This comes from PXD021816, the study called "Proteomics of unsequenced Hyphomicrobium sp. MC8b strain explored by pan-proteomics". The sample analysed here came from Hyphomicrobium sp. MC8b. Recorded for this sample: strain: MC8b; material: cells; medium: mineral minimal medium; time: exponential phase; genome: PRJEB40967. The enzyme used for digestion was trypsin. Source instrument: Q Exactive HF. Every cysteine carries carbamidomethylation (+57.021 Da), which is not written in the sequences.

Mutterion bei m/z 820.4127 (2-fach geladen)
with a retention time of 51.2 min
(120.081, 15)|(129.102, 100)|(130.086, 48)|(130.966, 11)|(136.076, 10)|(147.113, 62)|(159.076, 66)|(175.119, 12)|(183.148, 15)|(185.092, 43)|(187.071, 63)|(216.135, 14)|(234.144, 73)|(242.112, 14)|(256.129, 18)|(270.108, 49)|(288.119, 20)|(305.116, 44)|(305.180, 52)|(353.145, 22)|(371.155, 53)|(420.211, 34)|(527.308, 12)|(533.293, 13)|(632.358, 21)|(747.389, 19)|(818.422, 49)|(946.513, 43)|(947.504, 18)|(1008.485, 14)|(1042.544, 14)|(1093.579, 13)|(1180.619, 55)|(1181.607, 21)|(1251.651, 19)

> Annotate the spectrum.
120.081 -> immonium F; 129.102 -> y1-H2O; 130.086 -> y1-NH3; 147.113 -> y1; 159.076 -> a2; 187.071 -> b2; 216.135 -> y2-H2O; 234.144 -> y2; 270.108 -> b3-H2O; 288.119 -> b3; 305.180 -> y3; 371.155 -> b4-H2O; 420.211 -> y4; 533.293 -> y5; 632.358 -> y6; 747.389 -> y7; 818.422 -> y8; 946.513 -> y9; 1093.579 -> y10; 1180.619 -> y11; 1251.651 -> y12

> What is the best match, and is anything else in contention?
DATTASFKADVLDASK [confident, 99%]

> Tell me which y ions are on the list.
y1, y2, y3, y4, y5, y6, y7, y8, y9, y10, y11 and y12.

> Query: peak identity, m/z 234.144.
m/z 234.144 represents y2, namely the last 2 residues (SK), charge 1+.

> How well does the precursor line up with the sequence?
Theory gives m/z 820.4123; the error is then +0.5 ppm.